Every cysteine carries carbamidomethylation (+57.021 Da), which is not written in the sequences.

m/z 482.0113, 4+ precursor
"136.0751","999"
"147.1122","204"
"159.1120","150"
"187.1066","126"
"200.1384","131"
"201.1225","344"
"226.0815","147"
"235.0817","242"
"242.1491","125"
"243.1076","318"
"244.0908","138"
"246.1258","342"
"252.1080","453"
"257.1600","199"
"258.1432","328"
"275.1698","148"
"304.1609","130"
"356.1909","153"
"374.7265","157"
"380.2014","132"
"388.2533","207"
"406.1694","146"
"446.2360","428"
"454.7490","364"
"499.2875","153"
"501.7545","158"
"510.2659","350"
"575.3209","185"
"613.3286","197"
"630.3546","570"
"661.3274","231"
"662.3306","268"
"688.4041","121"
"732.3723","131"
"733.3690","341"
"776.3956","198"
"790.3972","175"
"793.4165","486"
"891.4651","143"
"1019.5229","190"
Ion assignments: imm Y = 136.0751, y5 = 630.3546, y6 = 793.4165, b2 = 252.1080, b8^2 = 446.2360, b9^2 = 510.2659, LS internal = 201.1225, y2-NH3 = 258.1432, NQ internal = 243.1076, b2-NH3 = 235.0817, y3 = 388.2533, y1 = 147.1122, y2-H2O = 257.1600, y6-NH3 = 776.3956, y5-NH3 = 613.3286, b9 = 1019.5229, b9-NH3^2 = 501.7545, y4-NH3 = 499.2875, NQL internal = 356.1909, SV-CO internal = 159.1120, y2 = 275.1698, YNQ internal = 406.1694, b8 = 891.4651, DQ internal = 244.0908, b3 = 380.2014, SV internal = 187.1066, QI internal = 242.1491
Peptide call: NHKPLSVDQIYNQLQK
Match confidence: almost certain
Lower-ranked matches: none
Modified residues: none; Elemental formula: C85H137N25O26; Precursor error: -0.3 ppm; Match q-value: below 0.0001; Source protein: Carnitine O-acetyltransferase (MEDL_67264, A0A8S3VE65); Position in protein: 169-184; Species: Mytilus edulis; Measured neutral mass: 1924.016 Da; Order not fixed by the main ion series: N1-H2, P4-D8, N12-Q13

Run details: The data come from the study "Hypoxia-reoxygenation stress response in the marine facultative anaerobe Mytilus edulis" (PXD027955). Origin (species): Mytilus edulis. Protein digestion was performed with trypsin. Instrument for these spectra: Q Exactive.